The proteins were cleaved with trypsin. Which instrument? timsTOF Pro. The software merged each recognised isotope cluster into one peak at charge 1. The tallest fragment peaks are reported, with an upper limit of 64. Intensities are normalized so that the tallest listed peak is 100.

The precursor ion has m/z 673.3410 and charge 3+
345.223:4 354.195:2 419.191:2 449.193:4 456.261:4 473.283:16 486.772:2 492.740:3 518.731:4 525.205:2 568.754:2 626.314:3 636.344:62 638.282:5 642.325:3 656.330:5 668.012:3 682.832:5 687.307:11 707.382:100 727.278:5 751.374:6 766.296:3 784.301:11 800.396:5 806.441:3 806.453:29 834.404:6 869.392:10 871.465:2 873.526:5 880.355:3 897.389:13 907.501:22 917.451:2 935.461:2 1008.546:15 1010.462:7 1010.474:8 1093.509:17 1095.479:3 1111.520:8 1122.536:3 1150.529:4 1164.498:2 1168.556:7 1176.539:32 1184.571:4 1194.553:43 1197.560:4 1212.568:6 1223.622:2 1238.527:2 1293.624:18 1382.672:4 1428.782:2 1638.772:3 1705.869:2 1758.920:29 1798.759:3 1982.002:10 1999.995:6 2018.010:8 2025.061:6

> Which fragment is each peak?
345.22 -> y3, 473.28 -> y4, 636.34 -> y5, 707.38 -> y6, 354.20 -> y6++, 806.45 -> y7, 907.50 -> y8, 1008.55 -> y9, 1428.78 -> y13, 1758.92 -> y16, 727.28 -> b6, 784.30 -> b7, 897.39 -> b8, 449.19 -> b8++, 1010.47 -> b9, 1111.52 -> b10, 1212.57 -> b11, 656.33 -> b12++, 1382.67 -> b13, 456.26 -> y4-NH3, 766.30 -> b7-H2O, 880.36 -> b8-NH3, 1093.51 -> b10-H2O, 1194.55 -> b11-H2O, 1293.62 -> b12-H2O, 682.83 -> b13-H2O++, 869.39 -> a8, 1184.57 -> a11, 2018.01 -> p

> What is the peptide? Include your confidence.
C[+57.0215]VNSEHGLLTTVAYQLGR
Probability: 0.99
Lower-ranked matches: none in contention

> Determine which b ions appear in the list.
b6, b7, b8, b9, b10, b11, b12 and b13.